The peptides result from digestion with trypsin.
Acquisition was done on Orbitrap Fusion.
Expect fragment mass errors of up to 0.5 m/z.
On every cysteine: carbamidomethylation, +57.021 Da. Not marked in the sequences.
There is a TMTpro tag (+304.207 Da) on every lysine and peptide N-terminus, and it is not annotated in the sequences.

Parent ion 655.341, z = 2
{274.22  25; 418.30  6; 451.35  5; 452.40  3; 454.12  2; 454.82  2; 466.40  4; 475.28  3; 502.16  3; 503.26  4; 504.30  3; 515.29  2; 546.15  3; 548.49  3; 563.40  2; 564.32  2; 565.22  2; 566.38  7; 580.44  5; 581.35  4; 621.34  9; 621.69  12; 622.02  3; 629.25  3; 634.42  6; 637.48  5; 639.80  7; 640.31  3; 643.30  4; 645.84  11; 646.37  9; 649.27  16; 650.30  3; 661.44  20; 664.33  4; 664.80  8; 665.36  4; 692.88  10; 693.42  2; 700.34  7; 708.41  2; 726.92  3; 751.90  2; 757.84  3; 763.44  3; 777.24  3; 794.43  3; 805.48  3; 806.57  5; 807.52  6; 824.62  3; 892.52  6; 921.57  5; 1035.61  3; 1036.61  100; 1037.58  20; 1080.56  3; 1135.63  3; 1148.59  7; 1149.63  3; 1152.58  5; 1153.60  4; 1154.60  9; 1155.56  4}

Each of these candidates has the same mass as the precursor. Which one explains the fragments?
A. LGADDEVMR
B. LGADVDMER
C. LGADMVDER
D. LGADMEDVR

Option D: LGADMEDVR. b and y ions matched: 7 for A, 7 for B, 7 for C and 10 for D.

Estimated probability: 0.99
Peak annotations: 274.22: y2 +VR, 649.27: y5 +MED, 892.52: y8 +GAD, 475.28: b2 +LG, 661.44: b4 +AD, 921.57: b6 +ME, 1036.61: b7 +D, 1135.63: b8 +V, 646.37: prec-H2O²⁺, 650.30: y5+i, 1037.58: b7+i